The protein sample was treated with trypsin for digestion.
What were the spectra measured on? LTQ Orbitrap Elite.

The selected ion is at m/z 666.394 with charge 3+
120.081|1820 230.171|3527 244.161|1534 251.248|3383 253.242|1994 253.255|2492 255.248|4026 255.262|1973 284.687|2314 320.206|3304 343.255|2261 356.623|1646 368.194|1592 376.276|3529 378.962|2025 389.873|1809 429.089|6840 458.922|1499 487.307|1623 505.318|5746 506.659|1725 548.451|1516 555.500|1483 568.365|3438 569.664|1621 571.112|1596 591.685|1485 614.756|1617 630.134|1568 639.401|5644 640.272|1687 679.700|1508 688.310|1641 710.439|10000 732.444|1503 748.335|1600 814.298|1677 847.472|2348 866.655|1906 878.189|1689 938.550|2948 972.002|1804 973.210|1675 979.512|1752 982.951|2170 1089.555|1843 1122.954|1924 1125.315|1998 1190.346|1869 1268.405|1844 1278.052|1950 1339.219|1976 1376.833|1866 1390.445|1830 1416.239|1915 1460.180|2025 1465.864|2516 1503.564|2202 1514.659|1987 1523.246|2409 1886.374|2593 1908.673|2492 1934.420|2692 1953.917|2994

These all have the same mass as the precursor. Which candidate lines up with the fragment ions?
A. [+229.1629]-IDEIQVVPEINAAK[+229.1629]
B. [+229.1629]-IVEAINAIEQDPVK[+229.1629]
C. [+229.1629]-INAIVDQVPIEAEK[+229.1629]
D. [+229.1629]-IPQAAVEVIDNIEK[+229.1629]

Which one? D, [+229.1629]-IPQAAVEVIDNIEK[+229.1629]. b and y ion matches: 2 for A, 2 for B, 3 for C and 9 for D.

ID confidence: almost certain, 99%
Fragment assignments: 230.171 = whole tag | 343.255 = b1 | 368.194 = int PQAA | 376.276 = y1 | 487.307 = y2-H2O | 505.318 = y2 | 568.365 = b3 | 639.401 = b4 | 710.439 = b5 | 732.444 = y4 | 847.472 = y5 | 938.550 = b7